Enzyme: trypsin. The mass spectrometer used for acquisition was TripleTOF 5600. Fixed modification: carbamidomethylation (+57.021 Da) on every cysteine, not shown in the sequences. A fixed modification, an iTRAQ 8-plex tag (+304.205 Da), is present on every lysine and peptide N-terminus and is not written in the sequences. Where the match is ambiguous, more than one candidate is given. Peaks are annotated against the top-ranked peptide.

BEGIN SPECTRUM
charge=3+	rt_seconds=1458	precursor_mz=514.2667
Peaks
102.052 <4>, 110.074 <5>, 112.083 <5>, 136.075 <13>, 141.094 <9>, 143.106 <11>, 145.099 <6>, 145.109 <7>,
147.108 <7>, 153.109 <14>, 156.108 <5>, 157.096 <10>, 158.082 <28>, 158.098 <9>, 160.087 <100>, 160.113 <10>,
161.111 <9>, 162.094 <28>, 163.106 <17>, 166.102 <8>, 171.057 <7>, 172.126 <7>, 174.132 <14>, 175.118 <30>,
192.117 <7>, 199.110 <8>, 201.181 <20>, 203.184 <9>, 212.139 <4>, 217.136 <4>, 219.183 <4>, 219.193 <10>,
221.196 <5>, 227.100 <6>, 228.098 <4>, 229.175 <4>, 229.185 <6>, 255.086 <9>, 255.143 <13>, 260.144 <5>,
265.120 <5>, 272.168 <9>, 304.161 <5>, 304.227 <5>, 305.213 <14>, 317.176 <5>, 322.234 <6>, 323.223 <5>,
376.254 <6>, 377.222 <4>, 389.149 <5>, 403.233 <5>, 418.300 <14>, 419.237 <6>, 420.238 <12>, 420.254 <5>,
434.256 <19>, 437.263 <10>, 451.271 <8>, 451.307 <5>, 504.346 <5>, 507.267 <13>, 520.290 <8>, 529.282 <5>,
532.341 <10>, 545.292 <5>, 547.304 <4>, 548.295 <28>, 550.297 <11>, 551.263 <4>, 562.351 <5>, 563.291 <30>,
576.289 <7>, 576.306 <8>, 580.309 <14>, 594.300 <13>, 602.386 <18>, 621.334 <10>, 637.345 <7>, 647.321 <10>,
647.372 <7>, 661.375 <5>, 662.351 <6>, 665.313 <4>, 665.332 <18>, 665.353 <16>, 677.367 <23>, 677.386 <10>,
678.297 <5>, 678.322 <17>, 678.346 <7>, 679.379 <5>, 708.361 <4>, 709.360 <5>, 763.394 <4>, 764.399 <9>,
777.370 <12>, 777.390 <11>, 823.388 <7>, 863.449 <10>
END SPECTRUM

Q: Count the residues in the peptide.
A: Its length is 12 residues.

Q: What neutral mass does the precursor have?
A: 1539.778 Da [(m/z − 1.00728) × 3].

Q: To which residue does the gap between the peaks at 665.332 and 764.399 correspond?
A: Measured gap 99.067 versus residue mass 99.068: a match to valine (V).

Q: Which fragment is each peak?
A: 175.12: y1 +R, 272.17: y2 +P, 419.24: y3 +F, 563.29: y5 +GS, 678.32: y6 +D, 777.39: y7 +V, 507.27: b2 +SD, 594.30: b3 +S, 665.33: b4 +A, 764.40: b5 +V, 255.14: y2-NH3, 545.29: y5-H2O, 576.29: b3-H2O, 647.32: b4-H2O, 637.35: a4, 305.21: intact tag

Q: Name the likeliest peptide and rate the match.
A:
1. SDSAVVDGSFPR (99%)

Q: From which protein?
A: NHL repeat-containing protein 2 (Nhlrc2, Q8BZW8), residues 573 to 584.

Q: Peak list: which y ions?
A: y1, y2, y3, y5, y6 and y7.

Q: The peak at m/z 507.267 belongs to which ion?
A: At m/z 507.267: b2, corresponding to the first 2 residues (SD), charge 1+.

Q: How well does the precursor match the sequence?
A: The calculated m/z equals 514.2685; accordingly, the error equals -3.4 ppm.